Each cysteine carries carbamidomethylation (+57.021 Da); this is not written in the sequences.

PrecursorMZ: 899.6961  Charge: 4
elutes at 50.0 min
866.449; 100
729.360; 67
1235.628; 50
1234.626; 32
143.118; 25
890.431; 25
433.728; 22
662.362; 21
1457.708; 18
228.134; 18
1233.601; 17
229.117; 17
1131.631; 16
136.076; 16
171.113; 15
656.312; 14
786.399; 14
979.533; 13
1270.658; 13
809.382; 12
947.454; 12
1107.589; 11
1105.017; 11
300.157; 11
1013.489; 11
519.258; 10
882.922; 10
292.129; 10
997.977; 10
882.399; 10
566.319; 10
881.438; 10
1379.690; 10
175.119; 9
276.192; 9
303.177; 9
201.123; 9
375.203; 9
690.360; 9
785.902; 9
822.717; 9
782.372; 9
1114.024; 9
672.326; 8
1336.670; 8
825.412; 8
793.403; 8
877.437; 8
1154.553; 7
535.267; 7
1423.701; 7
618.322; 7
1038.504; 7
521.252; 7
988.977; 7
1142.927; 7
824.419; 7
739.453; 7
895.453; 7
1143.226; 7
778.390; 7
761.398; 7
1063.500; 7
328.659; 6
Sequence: GIELAVRPHSAPEYEDETMTVYQIPIHSEQR - 99%
Mods: none
Formula: C157H243N43O52S
Error: +3.9 ppm
Intensity explained: 46%
Backbone bonds with an ion: 19 of 30
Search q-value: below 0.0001
From protein: Zinc phosphodiesterase ELAC protein 2 (ELAC2, Q9BQ52)
Protein positions: 160-190
Observed mass: 3594.755 Da
Identified fragments: 136.076 immonium Y, 143.118 a2, 171.113 b2, 175.119 y1, 201.123 internal TV, 292.129 internal YQ, 300.157 b3, 303.177 y2, 328.659 y5^2+, 433.728 y7^2+, 519.258 y4, 566.319 b11^2+, 656.312 y5, 739.453 b7, 825.412 b15^2+, 866.449 y7, 882.922 b16^2+, 947.454 b17^2+, 979.533 y8, 988.977 b18-H2O^2+, 997.977 b18^2+, 1038.504 y17^2+, 1063.500 b19^2+, 1105.017 b20-H2O^2+, 1107.589 y9, 1114.024 b20^2+, 1131.631 b11, 1154.553 b21-H2O^2+, 1270.658 y10

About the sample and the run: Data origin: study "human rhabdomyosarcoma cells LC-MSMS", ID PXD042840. Sample: Homo sapiens. Cells lysed in 8 M urea, reduced, alkylated with iodoacetamide, trypsin digested, C18 desalted; nanoLC on C18 column, Q Exactive HF-X, positive DDA top 40 HCD, m/z 350-1500, label-free. Experimental condition: strain: RD cell line; EV-A71 strain H; material: cells; medium: DMEM with 2% FBS; treatment: EV-A71 infection + vehicle (PBS); dose: MOI 0.01; time: 24 h. The protein sample was treated with trypsin for digestion. Spectra were acquired by HCD fragmentation.